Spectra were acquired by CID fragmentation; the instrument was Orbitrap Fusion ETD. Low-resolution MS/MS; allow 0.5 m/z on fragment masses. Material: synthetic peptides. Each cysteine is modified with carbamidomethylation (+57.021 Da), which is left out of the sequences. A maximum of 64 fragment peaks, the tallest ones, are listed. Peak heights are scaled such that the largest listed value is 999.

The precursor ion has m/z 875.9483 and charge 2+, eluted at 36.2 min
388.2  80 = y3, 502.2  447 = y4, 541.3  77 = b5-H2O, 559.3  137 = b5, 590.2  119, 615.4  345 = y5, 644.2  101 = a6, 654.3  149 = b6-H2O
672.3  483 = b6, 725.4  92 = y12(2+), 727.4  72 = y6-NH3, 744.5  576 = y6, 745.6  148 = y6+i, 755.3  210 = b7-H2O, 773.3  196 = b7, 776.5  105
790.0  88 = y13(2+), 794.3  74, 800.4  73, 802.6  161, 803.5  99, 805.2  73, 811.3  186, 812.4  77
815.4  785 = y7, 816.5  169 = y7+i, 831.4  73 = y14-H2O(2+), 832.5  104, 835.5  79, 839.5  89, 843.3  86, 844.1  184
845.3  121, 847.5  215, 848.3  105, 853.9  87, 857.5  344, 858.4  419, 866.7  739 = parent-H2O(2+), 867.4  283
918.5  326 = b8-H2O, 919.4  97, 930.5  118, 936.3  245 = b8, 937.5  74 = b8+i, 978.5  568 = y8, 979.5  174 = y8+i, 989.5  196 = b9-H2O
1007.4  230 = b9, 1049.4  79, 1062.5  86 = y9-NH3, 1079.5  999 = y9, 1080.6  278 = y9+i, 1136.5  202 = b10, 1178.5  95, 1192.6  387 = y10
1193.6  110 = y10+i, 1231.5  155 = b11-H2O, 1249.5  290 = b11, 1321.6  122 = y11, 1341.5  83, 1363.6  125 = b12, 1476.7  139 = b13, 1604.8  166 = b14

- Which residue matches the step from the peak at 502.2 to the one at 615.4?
  Measured gap 113.2 versus residue mass 113.1: a match to leucine or isoleucine (L/I).

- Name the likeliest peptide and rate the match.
  ATEQEITYAELNLQK
Chance of being right: 99%
Also possible: -

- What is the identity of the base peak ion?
  m/z 1079.5 represents y9, namely the last 9 residues (TYAELNLQK), charge 1+.

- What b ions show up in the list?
  b5, b6, b7, b8, b9, b10, b11, b12, b13 and b14.